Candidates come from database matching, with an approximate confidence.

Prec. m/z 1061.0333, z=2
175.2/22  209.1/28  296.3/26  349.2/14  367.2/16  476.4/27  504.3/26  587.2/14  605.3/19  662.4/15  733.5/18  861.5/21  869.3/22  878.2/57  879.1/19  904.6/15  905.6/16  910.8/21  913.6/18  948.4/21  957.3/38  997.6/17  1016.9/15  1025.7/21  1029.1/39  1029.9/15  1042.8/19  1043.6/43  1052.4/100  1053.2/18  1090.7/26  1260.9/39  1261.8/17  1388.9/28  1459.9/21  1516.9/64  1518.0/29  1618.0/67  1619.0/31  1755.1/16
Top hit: AHSAHTGAQGLNAENVQLFR
Confidence: firm, 99%
PTMs: none
Molecular formula: C90H141N31O29
Cleavages seen: 12 of 19
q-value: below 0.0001
Annotation:
175.2/22 [y1]  209.1/28 [b2]  296.3/26 [b3]  349.2/14 [b4-18]  367.2/16 [b4]  476.4/27 [a5]  504.3/26 [b5]  587.2/14 [b6-18]  605.3/19 [b6]  662.4/15 [b7 or y5]  733.5/18 [b8]  861.5/21 [b9]  869.3/22 [y16-18^2]  878.2/57 [y16^2]  879.1/19 [none]  904.6/15 [y17-18^2]  905.6/16 [y7]  910.8/21 [none]  913.6/18 [y17^2]  948.4/21 [none]  957.3/38 [y18^2]  997.6/17 [none]  1016.9/15 [none]  1025.7/21 [y19^2]  1029.1/39 [none]  1029.9/15 [none]  1042.8/19 [none]  1043.6/43 [none]  1052.4/100 [p-18^2]  1053.2/18 [none]  1090.7/26 [y9]  1260.9/39 [y11]  1261.8/17 [y11 iso1]  1388.9/28 [y12]  1459.9/21 [y13]  1516.9/64 [y14]  1518.0/29 [y14 iso1]  1618.0/67 [y15]  1619.0/31 [y15 iso1]  1755.1/16 [y16]

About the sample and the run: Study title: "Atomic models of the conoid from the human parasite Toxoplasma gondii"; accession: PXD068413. Sample from Toxoplasma gondii. Digestion protease: trypsin. Instrument of acquisition: Orbitrap Eclipse. Fragments were measured at unit resolution, so match them within 0.5 m/z.